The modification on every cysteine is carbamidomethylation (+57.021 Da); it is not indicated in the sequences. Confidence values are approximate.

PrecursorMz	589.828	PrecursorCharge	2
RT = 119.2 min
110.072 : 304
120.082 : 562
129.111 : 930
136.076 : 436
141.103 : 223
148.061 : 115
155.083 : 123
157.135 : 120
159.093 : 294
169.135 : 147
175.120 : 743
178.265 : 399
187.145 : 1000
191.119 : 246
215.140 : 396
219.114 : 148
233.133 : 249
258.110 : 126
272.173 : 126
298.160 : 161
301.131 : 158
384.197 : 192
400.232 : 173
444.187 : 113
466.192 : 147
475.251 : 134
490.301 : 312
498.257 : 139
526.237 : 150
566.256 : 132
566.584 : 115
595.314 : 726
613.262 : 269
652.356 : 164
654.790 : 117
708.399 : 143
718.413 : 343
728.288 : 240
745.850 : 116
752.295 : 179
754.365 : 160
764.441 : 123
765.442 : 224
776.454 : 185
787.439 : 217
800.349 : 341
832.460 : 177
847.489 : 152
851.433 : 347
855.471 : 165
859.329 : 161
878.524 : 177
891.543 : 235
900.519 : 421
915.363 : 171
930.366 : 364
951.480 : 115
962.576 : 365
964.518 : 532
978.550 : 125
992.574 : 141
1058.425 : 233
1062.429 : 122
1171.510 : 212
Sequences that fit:
* TILDM[+15.9949]VTLTR (0.90)
Molecular formula: C50H91N13O17S
Theoretical neutral mass: 1177.6377 Da
Matched intensity: 24%
Organism: Rhizobium etli
Residues the ladder does not order: T1-I2, D4-V6, T7-T9
Peak annotations:
175.120 → y1
490.301 → y4
851.433 → y7
964.518 → y8
215.140 → b2
787.439 → y7-CH4SO
900.519 → y8-CH4SO
187.145 → a2
Probably co-isolated: APGYAHLQAMDFMCR [z=3] - y3 466.192, y4 613.262, y5 728.288, y6 859.329, y7 930.366, y8 1058.425, y9 1171.510

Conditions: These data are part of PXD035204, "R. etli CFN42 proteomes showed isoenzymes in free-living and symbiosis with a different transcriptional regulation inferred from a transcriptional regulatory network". The sample is from Rhizobium etli CFN 42. Sample conditions: strain: CFN42; material: bacteroids from root nodules; setting: symbiosis with Phaseolus vulgaris; time: 18 days post-inoculation. The peptides result from digestion with trypsin. The instrument was LTQ, and the fragmentation method was HCD.